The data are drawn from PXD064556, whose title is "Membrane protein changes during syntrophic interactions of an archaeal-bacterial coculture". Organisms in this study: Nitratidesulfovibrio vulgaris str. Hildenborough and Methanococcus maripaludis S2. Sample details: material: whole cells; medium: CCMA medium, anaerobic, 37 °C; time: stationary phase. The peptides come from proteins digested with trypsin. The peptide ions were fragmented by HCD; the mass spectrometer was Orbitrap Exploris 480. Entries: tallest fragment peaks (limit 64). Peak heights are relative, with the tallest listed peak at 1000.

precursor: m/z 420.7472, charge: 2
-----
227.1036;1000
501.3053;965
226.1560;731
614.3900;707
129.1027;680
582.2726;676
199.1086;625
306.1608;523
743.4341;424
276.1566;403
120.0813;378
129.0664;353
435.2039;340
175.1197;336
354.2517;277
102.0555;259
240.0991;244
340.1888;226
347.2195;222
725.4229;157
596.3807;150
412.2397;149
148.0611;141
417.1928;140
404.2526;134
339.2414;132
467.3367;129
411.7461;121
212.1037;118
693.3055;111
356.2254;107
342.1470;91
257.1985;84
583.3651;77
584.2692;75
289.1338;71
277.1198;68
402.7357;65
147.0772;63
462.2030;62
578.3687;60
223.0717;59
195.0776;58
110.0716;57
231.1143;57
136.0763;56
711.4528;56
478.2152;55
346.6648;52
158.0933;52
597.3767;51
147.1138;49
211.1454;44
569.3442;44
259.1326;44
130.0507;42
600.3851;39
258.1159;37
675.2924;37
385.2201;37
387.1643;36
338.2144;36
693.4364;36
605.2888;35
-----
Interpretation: IPEPKEK [75%]; else PIEPKEK [15%]
Matched peaks under the best match:
  102.0555 Imm-E
  129.1027 y1-H2O
  147.1138 y1
  211.1454 b2
  259.1326 y2-NH3
  276.1566 y2
  340.1888 b3
  404.2526 y3
  411.7461 p-H2O^2+
  501.3053 y4